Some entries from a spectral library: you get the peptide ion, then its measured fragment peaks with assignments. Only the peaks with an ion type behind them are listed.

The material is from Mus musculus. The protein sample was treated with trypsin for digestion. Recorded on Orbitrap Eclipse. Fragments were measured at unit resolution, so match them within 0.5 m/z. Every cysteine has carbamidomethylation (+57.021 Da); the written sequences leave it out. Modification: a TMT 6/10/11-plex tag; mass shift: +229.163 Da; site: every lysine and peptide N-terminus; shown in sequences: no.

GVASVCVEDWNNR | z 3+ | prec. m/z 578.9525
BEGIN PEAKS
289.2 -> 0.07 (y2)
358.2 -> 0.10 (a2)
386.2 -> 0.28 (b2)
387.2 -> 0.05 (b2 isotope)
403.2 -> 0.16 (y3)
429.3 -> 0.05 (a3)
457.3 -> 0.39 (b3)
458.3 -> 0.07 (b3 isotope)
516.3 -> 0.13 (b8++)
526.3 -> 0.41 (b4-H2O)
527.4 -> 0.11 (b4-H2O isotope)
544.4 -> 1.00 (b4)
545.4 -> 0.21 (b4 isotope)
589.3 -> 0.66 (y4)
590.5 -> 0.14 (y4 isotope)
615.4 -> 0.21 (a5)
625.4 -> 0.15 (b5-H2O)
643.4 -> 0.62 (b5)
644.5 -> 0.16 (b5 isotope)
704.3 -> 0.42 (y5)
803.4 -> 0.36 (b6)
804.5 -> 0.14 (b6 isotope)
815.3 -> 0.10 (y6-H2O)
833.3 -> 0.65 (y6)
834.5 -> 0.24 (y6 isotope)
902.4 -> 0.04 (b7)
932.4 -> 0.34 (y7)
933.5 -> 0.14 (y7 isotope)
1092.5 -> 0.18 (y8)
1093.5 -> 0.07 (y8 isotope)
1146.5 -> 0.04 (b9)
END PEAKS
Match probability: 0.99

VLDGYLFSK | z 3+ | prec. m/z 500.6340
BEGIN PEAKS
301.2 -> 0.10 (a1)
305.6 -> 0.02 (y3++)
329.2 -> 0.15 (b1)
376.3 -> 0.32 (y1)
377.3 -> 0.04 (y1 isotope)
442.3 -> 0.10 (b2)
443.4 -> 0.01 (b2 isotope)
445.3 -> 0.04 (y2-H2O)
463.3 -> 1.00 (y2)
464.3 -> 0.16 (y2 isotope)
557.5 -> 0.37 (b3)
592.3 -> 0.08 (y3-H2O)
610.4 -> 0.72 (y3)
611.4 -> 0.16 (y3 isotope)
614.4 -> 0.77 (b4)
615.4 -> 0.15 (b4 isotope)
723.6 -> 0.11 (y4)
777.4 -> 0.88 (b5)
778.5 -> 0.26 (b5 isotope)
890.5 -> 0.19 (b6)
891.4 -> 0.07 (b6 isotope)
END PEAKS
Match probability: 0.99

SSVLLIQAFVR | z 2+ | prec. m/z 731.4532
BEGIN PEAKS
257.2 -> 0.18 (y2-NH3)
274.2 -> 0.10 (y2)
289.3 -> 0.21 (a1)
317.3 -> 0.37 (b1)
376.3 -> 0.83 (a2)
404.3 -> 0.58 (b2)
475.3 -> 0.38 (a3 or y4-NH3)
492.4 -> 0.15 (y4)
503.4 -> 0.61 (b3)
588.4 -> 0.13 (a4)
616.4 -> 1.00 (b4)
617.5 -> 0.10 (b4 isotope)
620.4 -> 0.21 (y5)
701.5 -> 0.11 (a5)
716.5 -> 0.14 (y6-NH3)
722.6 -> 0.36 (prec-H2O++)
733.5 -> 0.87 (y6)
842.5 -> 0.70 (b6)
843.5 -> 0.12 (b6 isotope)
846.6 -> 0.55 (y7)
959.6 -> 0.57 (y8)
970.6 -> 0.34 (b7)
1041.7 -> 0.29 (b8)
1058.7 -> 0.21 (y9)
1145.9 -> 0.58 (y10)
1188.8 -> 0.17 (b9)
1287.7 -> 0.14 (b10)
END PEAKS
Match probability: 0.99

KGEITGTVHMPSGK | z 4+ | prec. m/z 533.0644
BEGIN PEAKS
309.4 -> 0.18 (y4++)
376.3 -> 0.06 (y1)
377.3 -> 0.01 (y1 isotope)
387.4 -> 0.08 (b3++)
433.4 -> 0.14 (y2)
434.4 -> 0.04 (y2 isotope)
461.5 -> 0.09 (b9+++)
520.4 -> 0.25 (y3)
523.0 -> 0.20 (b6++)
573.7 -> 1.00 (b7++)
617.4 -> 0.71 (y4)
618.4 -> 0.24 (y4 isotope)
623.3 -> 0.89 (b8++)
691.3 -> 0.04 (b9++)
748.4 -> 0.06 (y5)
749.2 -> 0.03 (y5 isotope)
773.6 -> 0.02 (b3)
1145.7 -> 0.05 (b7)
1146.7 -> 0.03 (b7 isotope)
1244.7 -> 0.04 (b8)
1245.7 -> 0.03 (b8 isotope)
END PEAKS
Match probability: 0.99